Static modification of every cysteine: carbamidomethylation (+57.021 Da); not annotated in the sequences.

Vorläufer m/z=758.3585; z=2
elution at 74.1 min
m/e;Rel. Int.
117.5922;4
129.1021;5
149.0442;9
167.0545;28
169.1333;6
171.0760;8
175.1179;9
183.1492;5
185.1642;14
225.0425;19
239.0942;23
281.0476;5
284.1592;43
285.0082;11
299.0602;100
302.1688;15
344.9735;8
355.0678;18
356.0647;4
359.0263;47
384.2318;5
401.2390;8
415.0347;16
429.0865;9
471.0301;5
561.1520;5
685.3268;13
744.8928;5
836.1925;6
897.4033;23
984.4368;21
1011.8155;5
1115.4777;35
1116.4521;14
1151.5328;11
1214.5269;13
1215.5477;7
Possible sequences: {"STLVMSPDSEFFR": 0.99}
Calculated mass: 1514.7075 Da; Share of listed intensity explained: 30%; Backbone bonds with an ion: 6 of 12; Species: Nitrospira moscoviensis
What each peak is: y1+ +R 175.12; y5+ 685.33; y7+ +PD 897.40; y8+ +S 984.44; y9+ +M 1115.48; b3+ +STL 302.17; b4+ +V 401.24; b2-H2O+ 171.08; b3-H2O+ 284.16

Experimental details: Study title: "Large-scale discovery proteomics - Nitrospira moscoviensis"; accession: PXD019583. The material is from Nitrospira moscoviensis. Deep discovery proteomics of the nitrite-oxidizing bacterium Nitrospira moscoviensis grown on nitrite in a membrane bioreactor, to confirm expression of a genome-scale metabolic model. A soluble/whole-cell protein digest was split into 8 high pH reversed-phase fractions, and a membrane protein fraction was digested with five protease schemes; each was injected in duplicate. Sample conditions: run type: fraction series; strain: M-1; genome: NZ_CP011801.1; material: cells; medium: NOB mineral salts medium with nitrite; setting: membrane bioreactor, steady state; extract: soluble protein fraction, high pH reversed-phase fractionated; fraction: high pH fraction 5. Enzyme: trypsin. Instrument of acquisition: Q Exactive.